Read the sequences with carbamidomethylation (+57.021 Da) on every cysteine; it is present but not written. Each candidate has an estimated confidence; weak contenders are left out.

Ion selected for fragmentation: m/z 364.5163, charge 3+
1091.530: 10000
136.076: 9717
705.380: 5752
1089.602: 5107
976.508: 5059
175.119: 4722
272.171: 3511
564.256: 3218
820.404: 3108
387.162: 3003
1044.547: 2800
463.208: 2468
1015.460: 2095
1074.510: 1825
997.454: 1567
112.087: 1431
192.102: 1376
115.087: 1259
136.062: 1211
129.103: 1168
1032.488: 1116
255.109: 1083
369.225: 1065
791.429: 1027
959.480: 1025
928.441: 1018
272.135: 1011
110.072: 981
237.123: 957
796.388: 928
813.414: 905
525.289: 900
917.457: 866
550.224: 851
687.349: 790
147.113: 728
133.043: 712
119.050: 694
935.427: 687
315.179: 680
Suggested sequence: DRDYNRPR, probability 99%
Theoretical neutral mass: 1090.5268 Da
Matched intensity: 58%
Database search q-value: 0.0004
Observed mass: 1090.527 Da
Order taken from the database: N5-R6
Peak identities:
mz,ion
175.12,y1
272.17,y2
705.38,y5
820.40,y6
976.51,y7
272.14,b2
387.16,b3
550.22,b4
525.29,y4-NH3
959.48,y7-NH3
255.11,b2-NH3
1091.53,prec
112.09,R-NH3 immonium
136.08,Y immonium

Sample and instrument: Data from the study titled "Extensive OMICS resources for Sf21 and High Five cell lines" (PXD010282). Species in the dataset: Spodoptera frugiperda and Trichoplusia ni. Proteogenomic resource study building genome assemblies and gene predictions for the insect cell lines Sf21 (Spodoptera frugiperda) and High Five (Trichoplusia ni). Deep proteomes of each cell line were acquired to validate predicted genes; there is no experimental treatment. Sample details: strain: Sf21; material: cells; extract: tryptic peptides, high pH reversed-phase prefractionated; method: MaxQuant Andromeda peak list, HCD FTMS. The peptides come from proteins digested with trypsin. Fragment peaks have been charge-reduced to 1+ wherever their charge could be determined.